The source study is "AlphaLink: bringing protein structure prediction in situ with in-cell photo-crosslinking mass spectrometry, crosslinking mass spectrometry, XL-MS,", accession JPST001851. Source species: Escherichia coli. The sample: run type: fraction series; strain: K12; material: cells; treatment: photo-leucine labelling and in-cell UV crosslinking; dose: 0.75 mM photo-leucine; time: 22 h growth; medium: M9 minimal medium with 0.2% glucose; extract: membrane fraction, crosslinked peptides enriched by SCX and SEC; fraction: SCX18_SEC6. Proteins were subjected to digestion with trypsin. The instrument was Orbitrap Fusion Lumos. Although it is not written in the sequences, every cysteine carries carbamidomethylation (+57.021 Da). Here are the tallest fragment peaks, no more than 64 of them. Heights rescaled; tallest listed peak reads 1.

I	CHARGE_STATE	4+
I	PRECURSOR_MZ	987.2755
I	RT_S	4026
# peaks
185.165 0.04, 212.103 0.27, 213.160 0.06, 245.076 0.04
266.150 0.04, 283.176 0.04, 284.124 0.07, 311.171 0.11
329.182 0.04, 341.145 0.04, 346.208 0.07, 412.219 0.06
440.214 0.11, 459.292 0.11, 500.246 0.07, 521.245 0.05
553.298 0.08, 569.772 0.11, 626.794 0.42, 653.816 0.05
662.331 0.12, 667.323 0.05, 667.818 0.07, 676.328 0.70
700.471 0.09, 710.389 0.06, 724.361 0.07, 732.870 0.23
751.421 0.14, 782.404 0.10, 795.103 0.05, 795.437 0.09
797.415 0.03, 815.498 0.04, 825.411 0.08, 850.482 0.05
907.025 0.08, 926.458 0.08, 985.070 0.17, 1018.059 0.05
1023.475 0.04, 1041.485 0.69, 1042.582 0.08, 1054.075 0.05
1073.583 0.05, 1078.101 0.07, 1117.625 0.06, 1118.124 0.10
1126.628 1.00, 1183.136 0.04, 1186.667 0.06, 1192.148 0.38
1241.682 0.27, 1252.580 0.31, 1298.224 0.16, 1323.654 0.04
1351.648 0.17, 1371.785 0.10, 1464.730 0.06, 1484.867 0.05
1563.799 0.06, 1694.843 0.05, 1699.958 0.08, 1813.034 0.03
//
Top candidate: DEVRPIDTDPNVLVMPADGVISQLGKIEEDKILQAK 99%
Mods: none
Mass error: -1.0 ppm
Matched intensity: 95%
Cleavages seen: 25 of 35
Protein match: Phosphatidylserine decarboxylase proenzyme (psd, P0A8K3)
Protein positions: 73-108
Species: Escherichia coli
Precursor neutral mass: 3945.073 Da
Order taken from the database: D1-E2, V3-R4, P5-I6, G19-V20, S22-Q23, G25-K26, K31-I32, Q34-K36
Annotated peaks:
m/z 346.208: y3
m/z 459.292: y4
m/z 700.471: y6
m/z 815.498: y7
m/z 1073.583: y9
m/z 1186.667: y10
m/z 1371.785: y12
m/z 1484.867: y13
m/z 1699.958: y15
m/z 850.482: y15++
m/z 1813.034: y16
m/z 907.025: y16++
m/z 985.070: y18++
m/z 1042.582: y19++
m/z 1078.101: y20++
m/z 1126.628: y21++
m/z 751.421: y21+++
m/z 1192.148: y22++
m/z 795.103: y22+++
m/z 1241.682: y23++
m/z 1298.224: y24++
m/z 245.076: b2
m/z 500.246: b4
m/z 710.389: b6
m/z 825.411: b7
m/z 926.458: b8
m/z 1041.485: b9
m/z 521.245: b9++
m/z 569.772: b10++
m/z 1252.580: b11
m/z 626.794: b11++
m/z 1351.648: b12
m/z 676.328: b12++
m/z 1464.730: b13
m/z 732.870: b13++
m/z 1563.799: b14
m/z 782.404: b14++
m/z 1694.843: b15
m/z 329.182: y3-NH3
m/z 1117.625: y21-H2O++
m/z 1118.124: y21-NH3++
m/z 1183.136: y22-H2O++
m/z 1023.475: b9-H2O
m/z 667.323: b12-H2O++
m/z 667.818: b12-NH3++
m/z 724.361: b13-NH3++
m/z 797.415: a7
m/z 1323.654: a12
m/z 185.165: internal-VL-CO
m/z 212.103: internal-PN
m/z 213.160: internal-VL
m/z 284.124: internal-PAD
m/z 311.171: internal-PNV
m/z 341.145: internal-PADG
m/z 440.214: internal-PADGV
m/z 553.298: internal-PADGVI
m/z 795.437: y22+++ M+1